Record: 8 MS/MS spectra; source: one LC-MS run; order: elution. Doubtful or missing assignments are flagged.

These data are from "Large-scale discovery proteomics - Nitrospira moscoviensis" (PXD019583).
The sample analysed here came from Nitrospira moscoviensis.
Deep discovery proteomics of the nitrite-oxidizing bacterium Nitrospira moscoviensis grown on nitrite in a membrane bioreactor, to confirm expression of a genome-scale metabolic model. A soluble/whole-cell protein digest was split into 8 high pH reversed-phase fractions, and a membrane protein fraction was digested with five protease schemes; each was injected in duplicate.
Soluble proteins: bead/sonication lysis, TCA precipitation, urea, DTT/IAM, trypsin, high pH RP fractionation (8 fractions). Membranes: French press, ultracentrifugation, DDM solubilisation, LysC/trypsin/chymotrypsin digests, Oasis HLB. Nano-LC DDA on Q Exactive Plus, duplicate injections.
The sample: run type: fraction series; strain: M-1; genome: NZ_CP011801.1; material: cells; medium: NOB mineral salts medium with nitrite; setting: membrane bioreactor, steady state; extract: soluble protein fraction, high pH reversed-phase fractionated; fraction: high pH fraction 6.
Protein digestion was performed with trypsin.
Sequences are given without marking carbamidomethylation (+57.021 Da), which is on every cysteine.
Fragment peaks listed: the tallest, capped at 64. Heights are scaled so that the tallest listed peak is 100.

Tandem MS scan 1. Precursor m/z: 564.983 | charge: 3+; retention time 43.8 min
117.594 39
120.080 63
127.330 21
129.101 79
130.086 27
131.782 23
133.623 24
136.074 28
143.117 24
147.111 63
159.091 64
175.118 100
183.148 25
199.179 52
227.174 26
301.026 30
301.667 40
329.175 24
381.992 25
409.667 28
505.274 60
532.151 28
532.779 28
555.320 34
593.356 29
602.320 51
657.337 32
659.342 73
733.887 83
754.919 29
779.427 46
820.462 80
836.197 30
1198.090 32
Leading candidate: LLGPRPADLTGPSTAAR, probability 90%
What each peak is:
117.594 39 ?
120.080 63 ?
127.330 21 ?
129.101 79 ?
130.086 27 ?
131.782 23 ?
133.623 24 ?
136.074 28 ?
143.117 24 ?
147.111 63 ?
159.091 64 ?
175.118 100 y1
183.148 25 ?
199.179 52 a2
227.174 26 b2
301.026 30 ?
301.667 40 y6^2
329.175 24 ?
381.992 25 ?
409.667 28 ?
505.274 60 y5
532.151 28 ?
532.779 28 ?
555.320 34 ?
593.356 29 ?
602.320 51 y6
657.337 32 ?
659.342 73 y7
733.887 83 y15^2
754.919 29 ?
779.427 46 ?
820.462 80 b8
836.197 30 ?
1198.090 32 ?

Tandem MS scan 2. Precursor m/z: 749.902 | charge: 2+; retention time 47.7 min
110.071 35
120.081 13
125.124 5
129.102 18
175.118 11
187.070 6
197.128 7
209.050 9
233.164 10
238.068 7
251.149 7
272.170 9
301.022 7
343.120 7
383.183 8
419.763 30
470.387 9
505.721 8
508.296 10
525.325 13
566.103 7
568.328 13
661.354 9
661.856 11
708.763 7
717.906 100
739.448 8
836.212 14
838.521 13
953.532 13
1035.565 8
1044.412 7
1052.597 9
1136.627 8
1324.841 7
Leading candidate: IGEM[+15.9949]VDVTIPRPR, probability 90%
What each peak is:
110.071 35 ?
120.081 13 ?
125.124 5 ?
129.102 18 ?
175.118 11 y1
187.070 6 ?
197.128 7 ?
209.050 9 ?
233.164 10 ?
238.068 7 ?
251.149 7 ?
272.170 9 y2
301.022 7 ?
343.120 7 ?
383.183 8 ?
419.763 30 y7^2
470.387 9 ?
505.721 8 ?
508.296 10 y4-NH3
525.325 13 y4
566.103 7 ?
568.328 13 ?
661.354 9 ?
661.856 11 ?
708.763 7 ?
717.906 100 parent-CH4SO^2
739.448 8 y6
836.212 14 ?
838.521 13 y7
953.532 13 y8
1035.565 8 ?
1044.412 7 ?
1052.597 9 y9
1136.627 8 ?
1324.841 7 ?

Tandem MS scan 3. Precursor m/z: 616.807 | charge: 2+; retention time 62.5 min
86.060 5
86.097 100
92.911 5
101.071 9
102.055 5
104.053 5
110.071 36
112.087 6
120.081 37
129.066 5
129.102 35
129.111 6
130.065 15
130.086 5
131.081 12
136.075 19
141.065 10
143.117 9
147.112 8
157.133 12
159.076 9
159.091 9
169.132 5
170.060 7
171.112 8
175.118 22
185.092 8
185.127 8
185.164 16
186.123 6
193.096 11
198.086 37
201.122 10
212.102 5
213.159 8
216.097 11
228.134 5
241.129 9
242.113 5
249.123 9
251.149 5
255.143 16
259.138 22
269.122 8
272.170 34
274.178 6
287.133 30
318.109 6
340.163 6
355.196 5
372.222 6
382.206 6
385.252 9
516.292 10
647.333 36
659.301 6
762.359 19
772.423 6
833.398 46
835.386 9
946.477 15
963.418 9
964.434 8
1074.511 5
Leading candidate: GTGAIADMMIPR, probability 99%
What each peak is:
86.060 5 ?
86.097 100 immonium L/I
92.911 5 ?
101.071 9 int GA-CO
102.055 5 ?
104.053 5 immonium M
110.071 36 ?
112.087 6 immonium R-NH3
120.081 37 ?
129.066 5 int GA
129.102 35 ?
129.111 6 ?
130.065 15 ?
130.086 5 ?
131.081 12 a2
136.075 19 ?
141.065 10 b2-H2O
143.117 9 ?
147.112 8 ?
157.133 12 int AI-CO
159.076 9 b2
159.091 9 ?
169.132 5 ?
170.060 7 ?
171.112 8 ?
175.118 22 y1
185.092 8 ?
185.127 8 int AI
185.164 16 ?
186.123 6 ?
193.096 11 ?
198.086 37 b3-H2O
201.122 10 ?
212.102 5 ?
213.159 8 ?
216.097 11 b3
228.134 5 ?
241.129 9 ?
242.113 5 ?
249.123 9 ?
251.149 5 ?
255.143 16 y2-NH3
259.138 22 a4
269.122 8 b4-H2O
272.170 34 y2
274.178 6 ?
287.133 30 b4
318.109 6 int ADM
340.163 6 ?
355.196 5 ?
372.222 6 ?
382.206 6 b5-H2O
385.252 9 y3
516.292 10 y4
647.333 36 y5
659.301 6 ?
762.359 19 y6
772.423 6 ?
833.398 46 y7
835.386 9 ?
946.477 15 y8
963.418 9 ?
964.434 8 ?
1074.511 5 ?

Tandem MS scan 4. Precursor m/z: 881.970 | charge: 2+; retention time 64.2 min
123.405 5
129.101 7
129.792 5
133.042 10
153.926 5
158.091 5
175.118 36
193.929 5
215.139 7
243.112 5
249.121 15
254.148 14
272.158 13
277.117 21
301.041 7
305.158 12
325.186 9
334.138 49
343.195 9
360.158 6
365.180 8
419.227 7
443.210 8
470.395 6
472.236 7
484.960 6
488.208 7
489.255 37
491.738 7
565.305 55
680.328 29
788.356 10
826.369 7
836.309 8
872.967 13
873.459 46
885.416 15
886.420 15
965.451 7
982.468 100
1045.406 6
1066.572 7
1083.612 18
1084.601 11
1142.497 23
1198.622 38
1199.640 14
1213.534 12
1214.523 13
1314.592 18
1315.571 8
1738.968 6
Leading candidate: RLGSSGVVVIDDSGVFR, probability 60%
What each peak is:
123.405 5 ?
129.101 7 ?
129.792 5 ?
133.042 10 ?
153.926 5 ?
158.091 5 y1-NH3
175.118 36 y1
193.929 5 ?
215.139 7 ?
243.112 5 ?
249.121 15 ?
254.148 14 ?
272.158 13 ?
277.117 21 ?
301.041 7 ?
305.158 12 y2-NH3
325.186 9 ?
334.138 49 ?
343.195 9 int SGVV
360.158 6 ?
365.180 8 ?
419.227 7 ?
443.210 8 int VIDD
470.395 6 ?
472.236 7 ?
484.960 6 ?
488.208 7 ?
489.255 37 ?
491.738 7 ?
565.305 55 y5
680.328 29 y6
788.356 10 ?
826.369 7 ?
836.309 8 ?
872.967 13 parent-H2O^2
873.459 46 parent-NH3^2
885.416 15 ?
886.420 15 ?
965.451 7 ?
982.468 100 ?
1045.406 6 ?
1066.572 7 b11-NH3
1083.612 18 b11
1084.601 11 ?
1142.497 23 ?
1198.622 38 b12
1199.640 14 ?
1213.534 12 ?
1214.523 13 ?
1314.592 18 ?
1315.571 8 ?
1738.968 6 ?
Likely interfering peptide: FEGLTACPPPSDWQR, charge 2, m/z 880.90; its peaks: b2 277.117, b3 334.138, y3 489.255, y7 885.416, y8 982.468, y9 1142.497, y10 1213.534

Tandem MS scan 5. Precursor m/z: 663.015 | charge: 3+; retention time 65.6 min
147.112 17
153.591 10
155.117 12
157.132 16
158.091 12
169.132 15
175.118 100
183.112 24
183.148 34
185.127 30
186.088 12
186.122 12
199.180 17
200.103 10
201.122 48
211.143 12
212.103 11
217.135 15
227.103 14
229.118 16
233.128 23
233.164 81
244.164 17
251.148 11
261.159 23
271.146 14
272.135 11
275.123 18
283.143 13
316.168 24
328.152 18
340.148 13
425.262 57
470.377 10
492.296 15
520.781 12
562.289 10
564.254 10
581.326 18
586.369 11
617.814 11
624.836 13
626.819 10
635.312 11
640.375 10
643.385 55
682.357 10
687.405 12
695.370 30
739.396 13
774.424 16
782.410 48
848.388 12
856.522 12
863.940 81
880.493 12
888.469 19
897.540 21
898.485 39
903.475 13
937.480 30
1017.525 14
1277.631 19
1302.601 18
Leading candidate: IFYSIDRPDQIVDIHR, probability 99%
What each peak is:
147.112 17 ?
153.591 10 ?
155.117 12 ?
157.132 16 ?
158.091 12 y1-NH3
169.132 15 ?
175.118 100 y1
183.112 24 ?
183.148 34 ?
185.127 30 ?
186.088 12 ?
186.122 12 ?
199.180 17 ?
200.103 10 ?
201.122 48 ?
211.143 12 ?
212.103 11 ?
217.135 15 ?
227.103 14 ?
229.118 16 ?
233.128 23 ?
233.164 81 a2
244.164 17 ?
251.148 11 ?
261.159 23 b2
271.146 14 ?
272.135 11 ?
275.123 18 ?
283.143 13 ?
316.168 24 ?
328.152 18 ?
340.148 13 ?
425.262 57 y3
470.377 10 ?
492.296 15 ?
520.781 12 ?
562.289 10 ?
564.254 10 ?
581.326 18 ?
586.369 11 ?
617.814 11 ?
624.836 13 y10^2
626.819 10 ?
635.312 11 ?
640.375 10 ?
643.385 55 ?
682.357 10 y11^2
687.405 12 ?
695.370 30 ?
739.396 13 ?
774.424 16 ?
782.410 48 y13^2
848.388 12 ?
856.522 12 ?
863.940 81 y14^2
880.493 12 y7
888.469 19 ?
897.540 21 ?
898.485 39 ?
903.475 13 ?
937.480 30 y15^2
1017.525 14 ?
1277.631 19 ?
1302.601 18 ?
Likely interfering peptide: EVELKNPYENMGAQLVR, charge 3, m/z 664.00; its peaks: b2 229.118, y6 643.385, y7 774.424, y8 888.469, y11 1277.631

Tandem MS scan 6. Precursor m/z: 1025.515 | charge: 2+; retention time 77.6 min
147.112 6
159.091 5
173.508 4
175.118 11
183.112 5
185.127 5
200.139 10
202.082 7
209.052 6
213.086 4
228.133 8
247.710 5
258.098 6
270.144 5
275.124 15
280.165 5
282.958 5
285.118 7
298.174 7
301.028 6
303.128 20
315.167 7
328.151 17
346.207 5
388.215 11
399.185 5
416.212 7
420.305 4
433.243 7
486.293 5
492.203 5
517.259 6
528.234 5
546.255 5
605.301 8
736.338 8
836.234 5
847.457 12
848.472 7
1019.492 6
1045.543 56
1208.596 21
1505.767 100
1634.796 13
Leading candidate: TSNLEPSLYPVIMAGGSGTR, probability 90%
What each peak is:
147.112 6 ?
159.091 5 ?
173.508 4 ?
175.118 11 y1
183.112 5 ?
185.127 5 ?
200.139 10 int NL-CO
202.082 7 int SN
209.052 6 ?
213.086 4 ?
228.133 8 int NL
247.710 5 ?
258.098 6 ?
270.144 5 ?
275.124 15 ?
280.165 5 int PSL-H2O
282.958 5 ?
285.118 7 b3-H2O
298.174 7 int PSL
301.028 6 ?
303.128 20 b3
315.167 7 ?
328.151 17 ?
346.207 5 ?
388.215 11 a4
399.185 5 b4-NH3
416.212 7 b4
420.305 4 ?
433.243 7 ?
486.293 5 ?
492.203 5 ?
517.259 6 ?
528.234 5 b5-NH3
546.255 5 ?
605.301 8 y7
736.338 8 y8
836.234 5 ?
847.457 12 ?
848.472 7 ?
1019.492 6 ?
1045.543 56 y11
1208.596 21 y12
1505.767 100 y15
1634.796 13 y16

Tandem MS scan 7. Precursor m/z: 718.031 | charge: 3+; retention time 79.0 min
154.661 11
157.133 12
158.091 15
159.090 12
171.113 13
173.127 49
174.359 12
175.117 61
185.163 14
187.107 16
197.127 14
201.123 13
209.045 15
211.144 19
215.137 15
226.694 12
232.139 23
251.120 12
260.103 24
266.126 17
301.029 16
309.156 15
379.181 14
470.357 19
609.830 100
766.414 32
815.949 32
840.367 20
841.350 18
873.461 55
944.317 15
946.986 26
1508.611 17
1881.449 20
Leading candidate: GAMFDVVVDLRPQSPTYTR, probability 90%
What each peak is:
154.661 11 ?
157.133 12 ?
158.091 15 y1-NH3
159.090 12 ?
171.113 13 ?
173.127 49 ?
174.359 12 ?
175.117 61 y1
185.163 14 ?
187.107 16 ?
197.127 14 ?
201.123 13 ?
209.045 15 ?
211.144 19 ?
215.137 15 ?
226.694 12 ?
232.139 23 ?
251.120 12 ?
260.103 24 b3
266.126 17 ?
301.029 16 ?
309.156 15 ?
379.181 14 ?
470.357 19 ?
609.830 100 y10^2
766.414 32 y13^2
815.949 32 y14^2
840.367 20 ?
841.350 18 ?
873.461 55 y15^2
944.317 15 ?
946.986 26 y16^2
1508.611 17 ?
1881.449 20 ?

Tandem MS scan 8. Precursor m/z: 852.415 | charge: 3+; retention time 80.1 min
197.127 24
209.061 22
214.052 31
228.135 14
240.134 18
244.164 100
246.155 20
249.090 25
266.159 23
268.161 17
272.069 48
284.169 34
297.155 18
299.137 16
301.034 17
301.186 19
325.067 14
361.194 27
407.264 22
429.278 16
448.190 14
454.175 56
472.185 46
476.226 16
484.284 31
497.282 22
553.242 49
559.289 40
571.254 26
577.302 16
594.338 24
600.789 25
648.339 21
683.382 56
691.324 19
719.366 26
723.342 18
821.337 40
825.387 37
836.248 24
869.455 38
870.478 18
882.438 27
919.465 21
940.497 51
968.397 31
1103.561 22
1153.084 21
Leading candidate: [-17.0265]-QCVTVKPTYSAAYYAWAQSLHK, probability 90%
What each peak is:
197.127 24 ?
209.061 22 ?
214.052 31 ?
228.135 14 ?
240.134 18 ?
244.164 100 ?
246.155 20 ?
249.090 25 ?
266.159 23 y2-H2O
268.161 17 ?
272.069 48 b2
284.169 34 y2
297.155 18 ?
299.137 16 ?
301.034 17 ?
301.186 19 ?
325.067 14 ?
361.194 27 ?
407.264 22 ?
429.278 16 ?
448.190 14 ?
454.175 56 b4-H2O
472.185 46 b4
476.226 16 ?
484.284 31 y4
497.282 22 ?
553.242 49 b5-H2O
559.289 40 ?
571.254 26 b5
577.302 16 ?
594.338 24 y5-H2O
600.789 25 b11-H2O^2
648.339 21 ?
683.382 56 y6
691.324 19 ?
719.366 26 ?
723.342 18 ?
821.337 40 ?
825.387 37 ?
836.248 24 ?
869.455 38 y7
870.478 18 ?
882.438 27 ?
919.465 21 ?
940.497 51 y8
968.397 31 ?
1103.561 22 y9
1153.084 21 ?